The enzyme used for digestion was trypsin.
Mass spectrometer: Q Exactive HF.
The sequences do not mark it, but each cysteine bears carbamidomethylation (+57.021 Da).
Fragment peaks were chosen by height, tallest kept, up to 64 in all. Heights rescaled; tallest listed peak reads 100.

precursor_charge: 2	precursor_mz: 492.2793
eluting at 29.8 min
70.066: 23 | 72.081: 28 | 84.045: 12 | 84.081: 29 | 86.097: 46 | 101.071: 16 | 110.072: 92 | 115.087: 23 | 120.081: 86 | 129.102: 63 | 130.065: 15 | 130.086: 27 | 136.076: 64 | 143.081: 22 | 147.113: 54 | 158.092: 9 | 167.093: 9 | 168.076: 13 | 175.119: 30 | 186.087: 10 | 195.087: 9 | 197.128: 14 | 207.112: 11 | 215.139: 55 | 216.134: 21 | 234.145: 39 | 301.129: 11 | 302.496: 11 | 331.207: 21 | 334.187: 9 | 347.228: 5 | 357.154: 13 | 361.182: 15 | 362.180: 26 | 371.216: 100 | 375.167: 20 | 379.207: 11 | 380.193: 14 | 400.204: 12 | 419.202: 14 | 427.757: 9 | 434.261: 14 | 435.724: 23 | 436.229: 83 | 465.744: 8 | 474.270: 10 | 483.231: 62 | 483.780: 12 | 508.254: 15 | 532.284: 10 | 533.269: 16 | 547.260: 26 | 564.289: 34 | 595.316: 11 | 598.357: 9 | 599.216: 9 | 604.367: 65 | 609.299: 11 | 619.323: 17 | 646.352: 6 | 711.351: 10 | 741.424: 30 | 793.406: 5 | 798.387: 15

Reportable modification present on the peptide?
No, nothing to report.

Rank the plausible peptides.
EIHGLSLSK, probability 0.99

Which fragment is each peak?
84.045 = imm E-H2O; 84.081 = imm K-NH3; 86.097 = imm L/I; 110.072 = imm H; 129.102 = y1-H2O; 130.086 = y1-NH3; 147.113 = y1; 215.139 = a2; 216.134 = y2-H2O; 234.145 = y2; 347.228 = y3; 362.180 = b3-H2O; 371.216 = y7^2; 380.193 = b3; 419.202 = b4-H2O; 427.757 = y8^2; 434.261 = y4; 532.284 = b5-H2O; 604.367 = y6; 619.323 = b6-H2O; 741.424 = y7

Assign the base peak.
m/z 371.216: y7^2, the last 7 residues (HGLSLSK), charge 2+.

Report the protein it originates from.
Complement C4-A (C4A, P0C0L4), residues 807 to 815; the same sequence is also encoded elsewhere (other genes: 1).